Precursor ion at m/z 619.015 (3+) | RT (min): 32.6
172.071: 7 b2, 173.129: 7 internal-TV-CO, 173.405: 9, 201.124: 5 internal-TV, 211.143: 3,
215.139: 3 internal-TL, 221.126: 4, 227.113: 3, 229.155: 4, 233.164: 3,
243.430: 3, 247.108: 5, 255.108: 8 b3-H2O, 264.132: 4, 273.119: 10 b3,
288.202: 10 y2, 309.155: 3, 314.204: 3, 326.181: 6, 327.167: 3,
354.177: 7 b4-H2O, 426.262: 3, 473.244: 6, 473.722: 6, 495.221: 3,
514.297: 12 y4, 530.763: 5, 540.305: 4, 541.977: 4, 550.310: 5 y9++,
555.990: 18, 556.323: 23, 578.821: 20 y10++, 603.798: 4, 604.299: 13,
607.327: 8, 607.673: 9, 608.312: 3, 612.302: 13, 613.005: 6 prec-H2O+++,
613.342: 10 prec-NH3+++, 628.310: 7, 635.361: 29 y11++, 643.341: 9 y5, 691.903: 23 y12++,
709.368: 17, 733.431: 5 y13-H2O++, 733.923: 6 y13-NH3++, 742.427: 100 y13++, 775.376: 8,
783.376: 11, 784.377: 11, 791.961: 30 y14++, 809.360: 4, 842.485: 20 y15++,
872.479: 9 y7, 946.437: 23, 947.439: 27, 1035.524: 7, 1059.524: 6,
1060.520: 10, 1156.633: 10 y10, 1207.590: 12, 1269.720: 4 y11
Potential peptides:
- GNTVTLIGNLTKEPELR	firm
Molecular formula: C80H139N23O27 | Monoisotopic mass: 1854.0211 Da | Backbone bonds with an ion: 11 of 16 | From protein: Single-stranded DNA-binding protein (ssb, A0A0D8FW67) | Protein positions: 4-20 | Taxon: Ferrimicrobium acidiphilum | Peptide ends: one end was not made by the enzyme

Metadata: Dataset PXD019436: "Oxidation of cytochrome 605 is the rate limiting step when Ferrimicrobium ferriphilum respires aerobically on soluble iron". The material is from Ferrimicrobium acidiphilum DSM 19497. The sample: strain: DSM 19497; material: cells. For digestion, trypsin was used. Data were collected with HCD fragmentation on Orbitrap Fusion.